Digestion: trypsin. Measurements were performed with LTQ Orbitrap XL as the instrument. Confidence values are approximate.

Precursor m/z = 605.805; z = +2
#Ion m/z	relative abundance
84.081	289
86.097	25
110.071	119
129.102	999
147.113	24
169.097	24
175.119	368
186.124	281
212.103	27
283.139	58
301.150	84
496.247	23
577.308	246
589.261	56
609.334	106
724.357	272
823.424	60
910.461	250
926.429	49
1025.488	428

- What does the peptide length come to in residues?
  Residues: 11.

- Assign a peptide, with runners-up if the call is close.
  {"GKDSVDLYASR": "99%"}

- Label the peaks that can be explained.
  175.119 → y1
496.247 → y4
609.334 → y5
724.357 → y6
823.424 → y7
910.461 → y8
1025.488 → y9
186.124 → b2
301.150 → b3
169.097 → b2-NH3
283.139 → b3-H2O
84.081 → Imm-K-NH3
86.097 → Imm-L/I

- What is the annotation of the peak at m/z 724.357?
  m/z 724.357 is assigned as y6, that is, the last 6 residues (DLYASR), charge 1+.